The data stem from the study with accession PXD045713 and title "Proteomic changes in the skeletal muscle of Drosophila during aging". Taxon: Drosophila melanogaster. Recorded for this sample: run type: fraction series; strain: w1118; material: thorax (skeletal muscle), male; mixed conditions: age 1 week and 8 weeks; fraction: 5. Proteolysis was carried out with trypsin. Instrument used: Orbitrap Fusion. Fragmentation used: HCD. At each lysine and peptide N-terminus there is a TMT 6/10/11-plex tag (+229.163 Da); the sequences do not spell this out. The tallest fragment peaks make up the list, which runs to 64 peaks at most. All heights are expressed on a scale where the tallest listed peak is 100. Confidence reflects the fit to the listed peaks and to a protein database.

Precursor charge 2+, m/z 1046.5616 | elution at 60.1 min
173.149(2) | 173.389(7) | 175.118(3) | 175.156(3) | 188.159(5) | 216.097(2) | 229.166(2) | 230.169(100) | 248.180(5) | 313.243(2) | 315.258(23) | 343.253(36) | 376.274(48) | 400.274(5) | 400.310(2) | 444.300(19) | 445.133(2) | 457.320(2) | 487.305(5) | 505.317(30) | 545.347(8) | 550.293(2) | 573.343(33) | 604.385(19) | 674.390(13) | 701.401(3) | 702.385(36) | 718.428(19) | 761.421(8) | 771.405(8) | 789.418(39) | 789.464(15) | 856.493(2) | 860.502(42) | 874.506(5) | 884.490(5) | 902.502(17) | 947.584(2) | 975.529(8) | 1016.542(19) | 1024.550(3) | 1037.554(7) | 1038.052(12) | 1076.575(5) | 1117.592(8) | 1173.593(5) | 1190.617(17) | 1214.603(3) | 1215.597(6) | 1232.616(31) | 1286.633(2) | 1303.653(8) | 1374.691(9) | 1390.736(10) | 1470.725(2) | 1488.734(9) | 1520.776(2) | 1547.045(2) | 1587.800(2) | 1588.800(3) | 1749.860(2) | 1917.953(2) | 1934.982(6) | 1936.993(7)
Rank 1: LTEESLNTDAANVEK (prob. 99%)
Modifications: only the fixed ones
Chemical formula: C83[13C]8H152N20[15N]2O33
Calculated mass: 2091.1101 Da
Mass error: -0.7 ppm
Backbone bonds with an ion: 14 of 14
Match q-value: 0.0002
Annotated peaks: tag ion = 230.17 | y1 = 376.27 | y6 = 860.50 | b5 = 789.42 | b1 = 343.25 | b4 = 702.39 | b3 = 573.34 | b9 = 1232.62 | y2 = 505.32 | a1 = 315.26 | b7 = 1016.54 | y3 = 604.39 | y4 = 718.43 | b2 = 444.30 | b6 = 902.50 | y9 = 1190.62 | y5 = 789.46 | a4 = 674.39 | prec-NH3^2 = 1038.05 | y11 = 1390.74 | b11 = 1374.69 | b12 = 1488.73 | b5-H2O = 771.41 | a3 = 545.35 | a5 = 761.42 | b8 = 1117.59 | y7 = 975.53 | b10 = 1303.65 | prec-H2O^2 = 1037.55 | b9-NH3 = 1215.60 | y8 = 1076.58 | y9-NH3 = 1173.59 | y2-H2O = 487.31 | b6-H2O = 884.49 | a6 = 874.51 | b9-H2O = 1214.60 | b13 13C = 1588.80 | y4-NH3 = 701.40 | y14 = 1749.86 | b12-H2O = 1470.73 | int(NT) = 216.10 | b13 = 1587.80 | b10-NH3 = 1286.63